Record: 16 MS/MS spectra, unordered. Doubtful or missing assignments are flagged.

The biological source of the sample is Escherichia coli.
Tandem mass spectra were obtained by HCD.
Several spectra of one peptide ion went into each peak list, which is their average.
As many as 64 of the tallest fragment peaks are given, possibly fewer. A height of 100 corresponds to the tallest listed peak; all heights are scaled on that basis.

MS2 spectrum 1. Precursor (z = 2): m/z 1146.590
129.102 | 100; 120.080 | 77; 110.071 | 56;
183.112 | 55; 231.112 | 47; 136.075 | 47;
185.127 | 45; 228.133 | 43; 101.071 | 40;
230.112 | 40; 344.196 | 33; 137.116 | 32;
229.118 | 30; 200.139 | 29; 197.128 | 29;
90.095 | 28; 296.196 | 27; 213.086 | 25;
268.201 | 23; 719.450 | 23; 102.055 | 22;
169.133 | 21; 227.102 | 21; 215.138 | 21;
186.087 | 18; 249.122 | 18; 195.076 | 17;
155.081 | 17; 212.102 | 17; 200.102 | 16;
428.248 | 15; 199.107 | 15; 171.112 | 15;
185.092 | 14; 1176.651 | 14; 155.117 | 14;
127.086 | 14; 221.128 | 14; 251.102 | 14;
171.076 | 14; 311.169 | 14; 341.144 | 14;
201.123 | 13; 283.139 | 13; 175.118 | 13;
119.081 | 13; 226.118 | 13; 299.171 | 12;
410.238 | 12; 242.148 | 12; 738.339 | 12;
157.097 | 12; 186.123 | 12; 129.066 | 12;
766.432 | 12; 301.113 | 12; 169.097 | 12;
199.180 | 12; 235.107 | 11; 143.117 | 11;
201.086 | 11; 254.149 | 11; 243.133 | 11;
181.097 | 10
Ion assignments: 200.14 b2 +AK, 428.25 b4 +LD, 228.13 y2-H2O, 229.12 y2-NH3, 183.11 b2-NH3, 296.20 b3-NH3, 410.24 b4-H2O, 101.07 immonium Q, 102.06 immonium E, 120.08 immonium F
Peptide: AKLDANLKDFEAQLASTETQV [weak, 60%]

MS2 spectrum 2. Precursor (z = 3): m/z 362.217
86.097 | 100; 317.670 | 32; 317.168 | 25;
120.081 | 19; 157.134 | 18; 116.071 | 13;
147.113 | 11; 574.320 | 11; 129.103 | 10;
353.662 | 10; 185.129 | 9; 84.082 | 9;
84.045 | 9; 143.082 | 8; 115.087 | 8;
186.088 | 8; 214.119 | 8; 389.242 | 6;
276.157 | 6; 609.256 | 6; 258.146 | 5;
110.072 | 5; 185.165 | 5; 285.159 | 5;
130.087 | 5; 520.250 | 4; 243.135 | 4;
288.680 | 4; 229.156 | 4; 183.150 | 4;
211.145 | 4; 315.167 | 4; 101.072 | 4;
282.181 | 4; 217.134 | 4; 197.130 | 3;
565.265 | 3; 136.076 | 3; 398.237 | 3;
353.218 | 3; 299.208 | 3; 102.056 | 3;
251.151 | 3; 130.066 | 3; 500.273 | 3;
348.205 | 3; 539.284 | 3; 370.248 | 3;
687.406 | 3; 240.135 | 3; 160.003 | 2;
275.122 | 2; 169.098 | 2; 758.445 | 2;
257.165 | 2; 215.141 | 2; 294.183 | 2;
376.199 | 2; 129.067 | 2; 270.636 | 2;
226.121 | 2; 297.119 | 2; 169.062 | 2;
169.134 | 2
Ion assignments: 147.11 y1 +K, 276.16 y2 +E, 389.24 y3 +I, 574.32 y5 +GQ, 687.41 y6 +L, 758.45 y7 +A, 185.13 b2 +AL, 398.24 b5 +AAA, 129.10 y1-H2O, 130.09 y1-NH3, 258.15 y2-H2O, 130.07 y2-NH3++, 500.27 y4-NH3, 157.13 a2, 370.25 a5, 115.09 internal AA-CO, 143.08 internal AA, 186.09 internal GQ, 214.12 internal AAA, 215.14 internal IE-CO, 243.14 internal IE, 84.05 immonium E-H2O, 84.08 immonium K-NH3, 86.10 immonium L/I, 101.07 immonium Q, 102.06 immonium E
Peptide: ALAAALGQIEK [very strong, 99%]

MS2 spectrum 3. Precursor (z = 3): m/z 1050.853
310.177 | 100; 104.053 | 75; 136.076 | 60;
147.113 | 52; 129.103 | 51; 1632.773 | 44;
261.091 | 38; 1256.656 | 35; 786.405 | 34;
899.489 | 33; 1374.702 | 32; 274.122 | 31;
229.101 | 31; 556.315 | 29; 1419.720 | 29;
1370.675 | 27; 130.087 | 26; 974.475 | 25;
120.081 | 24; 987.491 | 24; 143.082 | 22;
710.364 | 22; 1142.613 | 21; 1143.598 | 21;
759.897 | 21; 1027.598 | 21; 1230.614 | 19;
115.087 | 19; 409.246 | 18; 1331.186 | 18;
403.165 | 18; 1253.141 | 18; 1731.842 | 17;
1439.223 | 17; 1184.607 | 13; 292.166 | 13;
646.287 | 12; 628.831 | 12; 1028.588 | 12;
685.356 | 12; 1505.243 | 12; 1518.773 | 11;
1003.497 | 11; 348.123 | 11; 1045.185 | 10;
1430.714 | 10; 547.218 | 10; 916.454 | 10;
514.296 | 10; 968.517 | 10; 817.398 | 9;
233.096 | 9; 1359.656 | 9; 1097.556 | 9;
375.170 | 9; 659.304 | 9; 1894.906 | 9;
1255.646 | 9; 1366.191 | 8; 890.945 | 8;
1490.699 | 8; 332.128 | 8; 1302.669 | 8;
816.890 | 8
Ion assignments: 147.11 y1 +K, 310.18 y2 +Y, 409.25 y3 +V, 556.32 y4 +F, 685.36 y5 +E, 786.41 y6 +T, 899.49 y7 +L, 514.30 y8++ +K, 1142.61 y9 +D, 1256.66 y10 +N, 628.83 y10++, 1419.72 y11 +Y, 710.36 y11++, 759.90 y12++ +V, 890.95 y14++ +FD, 1253.14 y21++, 1302.67 y22++ +V, 1331.19 y23++ +G, 1374.70 y24++ +S, 1439.22 y25++ +E, 1003.50 y26+++ +M, 143.08 b2 +AA, 274.12 b3 +M, 403.17 b4 +E, 547.22 b6 +SG, 646.29 b7 +V, 974.48 b10 +ATR, 1184.61 b12 +PI, 1255.65 b13 +A, 1370.68 b14 +D, 1632.77 b16 +FD, 816.89 b16++, 1731.84 b17 +V, 1894.91 b18 +Y, 129.10 y1-H2O, 130.09 y1-NH3, 292.17 y2-H2O, 1366.19 y24-NH3++, 1430.71 y25-NH3++, 115.09 a2, 375.17 a4, 1045.19 p-NH3+++, 233.10 internal ME-CO, 261.09 internal ME, 332.13 internal AME, 348.12 internal MES, 659.30 internal PIADFD, 104.05 immonium M, 120.08 immonium F, 136.08 immonium Y, 817.40 b16++ M+1, 1143.60 y9 M+1
Peptide: AAMESGVATRPIADFDVYNDKLTEFVYK [very strong, 99%]

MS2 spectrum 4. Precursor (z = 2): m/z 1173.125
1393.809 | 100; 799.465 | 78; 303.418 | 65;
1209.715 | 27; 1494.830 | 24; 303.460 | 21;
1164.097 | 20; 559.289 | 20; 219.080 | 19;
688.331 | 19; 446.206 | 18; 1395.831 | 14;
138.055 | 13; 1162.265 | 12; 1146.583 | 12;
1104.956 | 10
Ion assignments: 799.47 y7, 1209.72 y11, 1393.81 y13 +PS, 219.08 b2 +AM(ox), 446.21 b4 +LN, 559.29 b5 +L, 688.33 b6 +E
Peptide: AM(ox)LNLEYTPSPSLLPVQSQLK [strong, 90%]

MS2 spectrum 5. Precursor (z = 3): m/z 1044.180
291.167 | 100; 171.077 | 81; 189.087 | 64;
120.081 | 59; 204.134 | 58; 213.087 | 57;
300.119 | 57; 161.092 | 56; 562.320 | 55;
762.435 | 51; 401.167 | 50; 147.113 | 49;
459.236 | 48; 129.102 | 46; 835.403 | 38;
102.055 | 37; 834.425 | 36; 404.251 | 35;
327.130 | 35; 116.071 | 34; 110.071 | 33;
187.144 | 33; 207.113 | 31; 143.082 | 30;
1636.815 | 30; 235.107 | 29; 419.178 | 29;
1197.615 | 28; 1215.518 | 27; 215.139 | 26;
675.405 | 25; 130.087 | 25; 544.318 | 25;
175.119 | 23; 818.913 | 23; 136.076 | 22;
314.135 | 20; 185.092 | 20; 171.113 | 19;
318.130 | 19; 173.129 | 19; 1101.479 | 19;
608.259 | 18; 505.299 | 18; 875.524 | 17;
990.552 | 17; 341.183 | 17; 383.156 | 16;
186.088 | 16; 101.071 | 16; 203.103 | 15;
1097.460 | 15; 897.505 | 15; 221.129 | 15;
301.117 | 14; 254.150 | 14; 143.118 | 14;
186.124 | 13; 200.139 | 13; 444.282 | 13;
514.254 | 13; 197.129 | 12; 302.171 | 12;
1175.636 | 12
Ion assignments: 147.11 y1 +K, 204.13 y2 +G, 291.17 y3 +S, 404.25 y4 +L, 505.30 y5 +T, 562.32 y6 +G, 675.41 y7 +L, 762.44 y8 +S, 875.52 y9 +I, 990.55 y10 +D, 1175.64 y12 +NA, 1197.62 y23++, 129.10 y1-H2O, 130.09 y1-NH3, 186.12 y2-H2O, 300.12 internal STE-H2O, 301.12 internal NAD, 302.17 internal TLS, 314.14 internal TPD, 318.13 internal STE, 327.13 internal PDN, 419.18 internal STET, 102.06 immonium E, 120.08 immonium F
Peptide: AIC(cam)SFASTETLSFTPDNINADISLGTLSGK [strong, 90%]

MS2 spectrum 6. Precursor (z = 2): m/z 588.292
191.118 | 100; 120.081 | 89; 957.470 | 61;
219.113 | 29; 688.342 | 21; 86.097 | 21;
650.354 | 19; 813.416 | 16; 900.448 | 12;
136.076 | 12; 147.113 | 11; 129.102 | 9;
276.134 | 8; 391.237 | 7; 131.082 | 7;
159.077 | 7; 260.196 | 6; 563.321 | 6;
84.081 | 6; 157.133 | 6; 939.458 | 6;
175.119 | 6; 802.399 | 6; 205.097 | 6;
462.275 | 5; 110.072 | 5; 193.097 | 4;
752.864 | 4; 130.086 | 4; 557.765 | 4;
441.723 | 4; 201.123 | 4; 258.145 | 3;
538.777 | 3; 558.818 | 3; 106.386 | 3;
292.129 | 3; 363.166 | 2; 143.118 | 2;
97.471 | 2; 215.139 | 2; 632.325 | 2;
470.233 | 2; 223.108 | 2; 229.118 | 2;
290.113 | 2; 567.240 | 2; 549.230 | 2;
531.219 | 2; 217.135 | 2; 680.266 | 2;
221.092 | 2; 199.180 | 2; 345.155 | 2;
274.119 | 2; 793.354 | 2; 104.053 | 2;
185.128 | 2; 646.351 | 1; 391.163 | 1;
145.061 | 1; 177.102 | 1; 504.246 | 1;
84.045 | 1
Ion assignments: 147.11 y1 +K, 260.20 y2 +L, 391.24 y3 +M, 462.28 y4 +A, 563.32 y5 +T, 650.35 y6 +S, 813.42 y7 +Y, 900.45 y8 +S, 957.47 y9 +G, 219.11 b2 +AF, 276.13 b3 +G, 363.17 b4 +S, 129.10 y1-H2O, 130.09 y1-NH3, 441.72 y8-H2O++, 939.46 y9-H2O, 470.23 y9-H2O++, 345.16 b4-H2O, 191.12 a2, 145.06 internal GS, 177.10 internal FG-CO, 205.10 internal FG, 274.12 internal FGS-H2O, 292.13 internal FGS, 391.16 internal STAM, 84.08 immonium K-NH3, 86.10 immonium L/I, 104.05 immonium M, 120.08 immonium F, 136.08 immonium Y
Peptide: AFGSYSTAMLK [very strong, 99%]

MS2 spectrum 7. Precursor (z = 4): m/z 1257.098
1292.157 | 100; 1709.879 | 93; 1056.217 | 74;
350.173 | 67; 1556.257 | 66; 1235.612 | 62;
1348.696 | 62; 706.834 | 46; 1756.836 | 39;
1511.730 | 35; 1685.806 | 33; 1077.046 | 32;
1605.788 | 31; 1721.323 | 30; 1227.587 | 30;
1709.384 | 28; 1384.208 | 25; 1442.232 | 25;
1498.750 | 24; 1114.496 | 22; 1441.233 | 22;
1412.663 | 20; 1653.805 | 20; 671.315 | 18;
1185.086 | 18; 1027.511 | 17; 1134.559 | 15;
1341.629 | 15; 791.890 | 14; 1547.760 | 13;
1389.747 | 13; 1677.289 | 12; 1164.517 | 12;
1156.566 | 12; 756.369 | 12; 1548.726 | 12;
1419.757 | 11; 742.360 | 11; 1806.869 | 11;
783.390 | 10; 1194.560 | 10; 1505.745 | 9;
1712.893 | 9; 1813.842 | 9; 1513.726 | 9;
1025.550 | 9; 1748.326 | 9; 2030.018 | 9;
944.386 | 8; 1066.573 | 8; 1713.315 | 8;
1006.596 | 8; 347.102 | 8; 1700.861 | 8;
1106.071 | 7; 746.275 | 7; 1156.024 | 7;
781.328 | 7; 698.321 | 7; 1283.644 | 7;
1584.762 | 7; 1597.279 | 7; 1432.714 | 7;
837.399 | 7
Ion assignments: 1027.51 y17++, 1077.05 y18++ +V, 1134.56 y19++ +D, 1185.09 y20++ +T, 1235.61 y21++ +T, 1292.16 y22++ +I, 1348.70 y23++ +I, 1384.21 y24++ +A, 1806.87 y32++, 347.10 b3 +AC(cam)D, 781.33 b7, 944.39 b8 +Y, 1114.50 b10 +GL, 1227.59 b11 +I, 1283.64 y22-NH3++, 1432.71 y25-H2O++, 1547.76 y27-H2O++, 1597.28 y28-H2O++, 1677.29 y29-H2O++, 1713.32 y30-NH3++, 1748.33 y31-H2O++, 698.32 b13-H2O++
Peptide: AC(cam)DPLSHYGLIN(deam)AVAAC(cam)VDDN(deam)AIITTDVGQHQMWTAQAYPLNRPR [weak, 55%]; else AC(cam)DPLSHYGLINAVAAC(cam)VDDN(deam)AIITTDVGQHQMWTAQAYPLN(deam)RPR [very weak, 35%]

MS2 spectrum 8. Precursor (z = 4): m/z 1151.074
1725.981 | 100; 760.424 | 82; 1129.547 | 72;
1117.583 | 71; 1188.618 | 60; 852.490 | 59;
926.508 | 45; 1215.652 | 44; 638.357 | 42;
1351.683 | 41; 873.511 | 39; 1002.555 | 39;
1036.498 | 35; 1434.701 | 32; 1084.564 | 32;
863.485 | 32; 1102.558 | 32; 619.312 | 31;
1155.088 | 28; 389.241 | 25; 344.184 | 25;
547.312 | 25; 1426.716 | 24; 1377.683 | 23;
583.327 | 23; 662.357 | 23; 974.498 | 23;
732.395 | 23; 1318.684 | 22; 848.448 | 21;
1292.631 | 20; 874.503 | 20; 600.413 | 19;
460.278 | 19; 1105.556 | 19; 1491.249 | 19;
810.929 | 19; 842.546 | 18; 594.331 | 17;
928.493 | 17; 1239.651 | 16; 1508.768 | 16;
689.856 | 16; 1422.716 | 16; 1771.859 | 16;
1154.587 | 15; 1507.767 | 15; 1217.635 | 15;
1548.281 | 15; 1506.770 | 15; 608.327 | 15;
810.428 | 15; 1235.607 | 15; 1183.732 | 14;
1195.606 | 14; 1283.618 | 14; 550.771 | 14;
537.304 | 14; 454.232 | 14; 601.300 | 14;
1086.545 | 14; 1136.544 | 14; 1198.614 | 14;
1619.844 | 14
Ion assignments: 389.24 y3 +LEK, 460.28 y4 +A, 547.31 y5 +S, 760.42 y7 +VN, 873.51 y8 +I, 1002.56 y9 +E, 1117.58 y10 +D, 1188.62 y11 +A, 1351.68 y12 +Y, 1422.72 y13 +A, 1771.86 y16 +GEY, 1292.63 y23++, 1377.68 y25++ +GL, 1548.28 y28++ +LLN(deam), 1129.55 y30+++ +YQ, 619.31 b6, 732.40 b7 +I, 974.50 b9 +NQ, 1102.56 b10 +Q, 1215.65 b11 +L, 1506.77 b13 +YQ, 1619.84 b14 +L, 1508.77 b27++, 1283.62 y23-H2O++, 601.30 b6-H2O, 1084.56 b10-H2O, 1198.61 b11-NH3, 874.50 y8 M+1, 1507.77 b13 M+1
Peptide: ALAFSEINQQLYQLLN(deam)GLDVVYHAQGEYAYADEIVNSALEK [very strong, 99%]

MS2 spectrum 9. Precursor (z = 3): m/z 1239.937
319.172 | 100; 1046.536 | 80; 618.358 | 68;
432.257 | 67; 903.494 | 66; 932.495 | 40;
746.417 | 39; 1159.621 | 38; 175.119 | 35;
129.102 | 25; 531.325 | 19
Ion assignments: 175.12 y1 +R, 319.17 y3 +GS, 432.26 y4 +I, 531.33 y5 +V, 618.36 y6 +S, 746.42 y7 +Q, 932.50 y8 +W, 1046.54 y9 +N, 1159.62 y10 +L, 903.49 b9
Peptide: AKGEIFSGLPEN(deam)GIAIMNADNNDWLNWQSVIGSR [weak, 55%]; else AKGEIFSGLPENGIAIMNADNN(deam)DWLNWQSVIGSR [very weak, 15%]; else AKGEIFSGLPENGIAIMN(deam)ADNNDWLNWQSVIGSR [very weak, 10%]; else AKGEIFSGLPENGIAIMNADN(deam)NDWLNWQSVIGSR [very weak, 10%]

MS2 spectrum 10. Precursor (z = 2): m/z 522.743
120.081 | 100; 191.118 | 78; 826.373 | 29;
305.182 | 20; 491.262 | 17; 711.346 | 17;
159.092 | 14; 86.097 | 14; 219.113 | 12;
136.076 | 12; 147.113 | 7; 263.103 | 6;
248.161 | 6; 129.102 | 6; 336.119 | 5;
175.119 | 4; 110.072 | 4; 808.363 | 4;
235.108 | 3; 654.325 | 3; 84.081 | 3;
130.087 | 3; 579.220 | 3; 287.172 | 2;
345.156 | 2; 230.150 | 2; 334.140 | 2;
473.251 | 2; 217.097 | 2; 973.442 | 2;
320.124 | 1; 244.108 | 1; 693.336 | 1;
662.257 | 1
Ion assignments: 147.11 y1 +K, 248.16 y2 +T, 305.18 y3 +G, 491.26 y4 +W, 654.33 y5 +Y, 711.35 y6 +G, 826.37 y7 +D, 973.44 y8 +F, 219.11 b2 +AF, 334.14 b3 +D, 129.10 y1-H2O, 130.09 y1-NH3, 230.15 y2-H2O, 287.17 y3-H2O, 473.25 y4-H2O, 693.34 y6-H2O, 808.36 y7-H2O, 191.12 a2, 235.11 internal FD-CO, 244.11 internal WG, 263.10 internal FD, 320.12 internal FDG, 336.12 internal DGY, 345.16 internal WGT, 84.08 immonium K-NH3, 120.08 immonium F, 136.08 immonium Y, 159.09 immonium W
Peptide: AFDGYWGTK [very strong, 99%]

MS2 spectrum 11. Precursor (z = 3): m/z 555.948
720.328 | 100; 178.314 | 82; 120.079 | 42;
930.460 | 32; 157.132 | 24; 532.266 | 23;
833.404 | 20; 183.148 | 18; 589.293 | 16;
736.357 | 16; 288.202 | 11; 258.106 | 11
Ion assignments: 288.20 y2 +IR, 532.27 y4 +DE, 720.33 y6 +GM, 930.46 y8 +PI, 589.29 b5, 736.36 b6 +F, 833.40 b7 +P, 157.13 a2, 258.11 internal EQ, 120.08 immonium F
Peptide: AIEQFFPIGMDEIR [strong, 90%]

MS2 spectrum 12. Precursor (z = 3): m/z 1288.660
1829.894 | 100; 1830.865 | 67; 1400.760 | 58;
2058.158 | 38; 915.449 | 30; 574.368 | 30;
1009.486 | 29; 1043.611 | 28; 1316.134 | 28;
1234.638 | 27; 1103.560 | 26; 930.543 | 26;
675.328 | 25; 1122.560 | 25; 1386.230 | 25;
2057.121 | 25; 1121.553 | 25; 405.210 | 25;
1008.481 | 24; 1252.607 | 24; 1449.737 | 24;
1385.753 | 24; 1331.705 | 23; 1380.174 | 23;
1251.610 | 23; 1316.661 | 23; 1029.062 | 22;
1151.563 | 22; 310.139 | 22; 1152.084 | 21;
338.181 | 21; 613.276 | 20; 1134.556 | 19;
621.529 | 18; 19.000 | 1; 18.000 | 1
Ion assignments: 1008.48 y8, 1121.55 y9 +L, 1234.64 y10 +I, 1449.74 y12 +SQ, 930.54 b9, 1043.61 b10 +L, 1400.76 b13 +LDE, 1251.61 b24++, 1103.56 y9-H2O, 1134.56 b22-H2O++, 613.28 internal PTEGLD, 1009.49 y8 M+1, 1122.56 y9 M+1
Peptide: ALLHDAPLVLLDEPTEGLDATTESQILELLAEM(ox)MR [very weak, 30%]; else ALLHDAPLVLLDEPTEGLDATTESQILELLAEMM(ox)R [very weak, 25%]

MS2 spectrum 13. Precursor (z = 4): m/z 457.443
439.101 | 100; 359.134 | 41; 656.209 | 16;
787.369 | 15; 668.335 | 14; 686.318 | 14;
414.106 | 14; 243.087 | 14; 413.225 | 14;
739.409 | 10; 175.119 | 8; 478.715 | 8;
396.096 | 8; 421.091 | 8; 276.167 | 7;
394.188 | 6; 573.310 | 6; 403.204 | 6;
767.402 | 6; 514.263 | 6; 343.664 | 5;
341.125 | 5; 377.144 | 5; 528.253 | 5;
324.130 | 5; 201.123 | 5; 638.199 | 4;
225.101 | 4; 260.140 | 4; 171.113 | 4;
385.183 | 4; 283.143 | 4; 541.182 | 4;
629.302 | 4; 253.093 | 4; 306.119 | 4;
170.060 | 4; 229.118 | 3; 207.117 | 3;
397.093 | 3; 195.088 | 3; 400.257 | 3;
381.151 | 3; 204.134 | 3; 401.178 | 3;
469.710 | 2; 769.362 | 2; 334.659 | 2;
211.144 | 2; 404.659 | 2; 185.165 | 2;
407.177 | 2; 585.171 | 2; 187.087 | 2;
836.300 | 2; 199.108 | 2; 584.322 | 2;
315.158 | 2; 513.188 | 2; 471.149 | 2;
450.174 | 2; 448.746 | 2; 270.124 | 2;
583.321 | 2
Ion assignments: 175.12 y1 +R, 276.17 y2 +T, 413.23 y3 +H, 207.12 y3++, 528.25 y4 +D, 629.30 y5 +T, 686.32 y6 +G, 343.66 y6++, 787.37 y7 +T, 394.19 y7++, 324.13 b3 +ADH, 381.15 b4 +G, 541.18 b5 +C(cam), 656.21 b6 +D, 334.66 y6-H2O++, 769.36 y7-H2O, 385.18 y7-H2O++, 478.72 y8-NH3++, 306.12 b3-H2O, 638.20 b6-H2O, 836.30 b8-H2O, 513.19 a5
Peptide: ADHGC(cam)DPTWTGTDHTR [very strong, 99%]

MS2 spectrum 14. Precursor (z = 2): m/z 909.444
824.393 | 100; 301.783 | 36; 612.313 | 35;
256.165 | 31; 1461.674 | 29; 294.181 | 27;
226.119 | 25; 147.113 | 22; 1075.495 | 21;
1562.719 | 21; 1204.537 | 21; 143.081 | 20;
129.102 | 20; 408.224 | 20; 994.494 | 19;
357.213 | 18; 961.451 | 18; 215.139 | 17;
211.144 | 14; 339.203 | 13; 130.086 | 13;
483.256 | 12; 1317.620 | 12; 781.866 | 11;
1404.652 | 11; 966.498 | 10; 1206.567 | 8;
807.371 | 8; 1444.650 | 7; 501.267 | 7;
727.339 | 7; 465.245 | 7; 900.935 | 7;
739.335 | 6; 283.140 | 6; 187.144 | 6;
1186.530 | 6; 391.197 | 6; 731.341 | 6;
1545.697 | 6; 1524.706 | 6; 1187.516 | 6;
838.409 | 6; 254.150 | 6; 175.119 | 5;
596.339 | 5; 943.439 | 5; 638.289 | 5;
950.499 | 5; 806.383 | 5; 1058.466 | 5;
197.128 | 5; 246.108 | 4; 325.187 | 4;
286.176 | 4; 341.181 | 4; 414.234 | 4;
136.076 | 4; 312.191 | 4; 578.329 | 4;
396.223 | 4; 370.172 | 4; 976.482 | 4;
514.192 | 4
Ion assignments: 147.11 y1 +K, 294.18 y2 +F, 408.22 y3 +N, 612.31 y5 +GF, 727.34 y6 +D, 824.39 y7 +P, 961.45 y8 +H, 1075.50 y9 +N, 1204.54 y10 +E, 1317.62 y11 +L, 1404.65 y12 +S, 1461.67 y13 +G, 731.34 y13++, 1562.72 y14 +T, 781.87 y14++, 838.41 y15++ +L, 143.08 b2 +AA, 256.17 b3 +L, 357.21 b4 +T, 414.23 b5 +G, 501.27 b6 +S, 994.49 b10, 1206.57 b12 +PD, 1524.71 b15 +GFN, 129.10 y1-H2O, 130.09 y1-NH3, 391.20 y3-NH3, 806.38 y7-H2O, 807.37 y7-NH3, 943.44 y8-H2O, 1058.47 y9-NH3, 1186.53 y10-H2O, 1187.52 y10-NH3, 1444.65 y13-NH3, 1545.70 y14-NH3, 339.20 b4-H2O, 396.22 b5-H2O, 483.26 b6-H2O, 596.34 b7-H2O, 976.48 b10-H2O, 966.50 a10, 900.94 p-NH3++, 187.14 internal LT-CO, 197.13 internal LT-H2O, 215.14 internal LT, 246.11 internal TGS, 286.18 internal ALT
Peptide: AALTGSLENHPDGFNFK [very strong, 99%]

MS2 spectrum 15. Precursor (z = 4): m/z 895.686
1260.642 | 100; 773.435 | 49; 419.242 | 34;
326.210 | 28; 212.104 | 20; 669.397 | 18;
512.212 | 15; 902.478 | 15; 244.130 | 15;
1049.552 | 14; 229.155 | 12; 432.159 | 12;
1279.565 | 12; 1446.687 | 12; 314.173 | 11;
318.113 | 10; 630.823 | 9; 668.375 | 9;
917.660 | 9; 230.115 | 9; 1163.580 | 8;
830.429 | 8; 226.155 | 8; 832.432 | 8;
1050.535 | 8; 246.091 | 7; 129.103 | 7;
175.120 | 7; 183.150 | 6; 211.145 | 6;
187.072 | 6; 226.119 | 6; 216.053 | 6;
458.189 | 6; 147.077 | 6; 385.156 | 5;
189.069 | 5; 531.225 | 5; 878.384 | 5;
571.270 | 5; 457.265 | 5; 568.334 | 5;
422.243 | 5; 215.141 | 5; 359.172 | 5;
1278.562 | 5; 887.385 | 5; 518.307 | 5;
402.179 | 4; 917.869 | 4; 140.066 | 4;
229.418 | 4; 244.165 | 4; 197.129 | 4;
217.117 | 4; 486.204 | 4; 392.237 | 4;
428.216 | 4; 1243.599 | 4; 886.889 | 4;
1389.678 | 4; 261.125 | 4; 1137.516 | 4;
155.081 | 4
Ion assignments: 175.12 y1 +R, 419.24 y3 +PF, 518.31 y4 +V, 773.44 y7 +PSA, 902.48 y8 +E, 1049.55 y9 +F, 1163.58 y10 +N, 1260.64 y11 +P, 630.82 y11++, 1389.68 y12 +E, 187.07 b2 +AN(deam), 197.13 internal VP, 212.10 internal PN, 215.14 internal LT, 359.17 internal PNF
Peptide: AN(deam)GRM(ox)VLTVTDDDLVRVNM(ox)GEPNFEPSAVPFR [strong, 85%]

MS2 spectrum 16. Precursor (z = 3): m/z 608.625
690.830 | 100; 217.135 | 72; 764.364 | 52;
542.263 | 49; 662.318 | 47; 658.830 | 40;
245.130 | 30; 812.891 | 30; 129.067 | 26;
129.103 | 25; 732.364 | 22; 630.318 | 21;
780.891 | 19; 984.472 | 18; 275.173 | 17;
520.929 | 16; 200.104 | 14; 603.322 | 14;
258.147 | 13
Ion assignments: 275.17 y2 +QK, 603.32 y5 +GRD, 984.47 y8 +PM(ox)H, 662.32 y12++, 690.83 y13++ +G, 764.36 y14++ +F, 812.89 y15++ +P, 542.26 y15+++, 129.07 b2 +AG, 200.10 b3 +A, 129.10 y1-H2O, 258.15 y2-NH3, 630.32 y12-CH4SO++, 658.83 y13-CH4SO++, 732.36 y14-CH4SO++, 780.89 y15-CH4SO++, 217.14 internal PF-CO, 245.13 internal PF
Peptide: AGAPFGPGANPM(ox)HGRDQK [strong, 90%]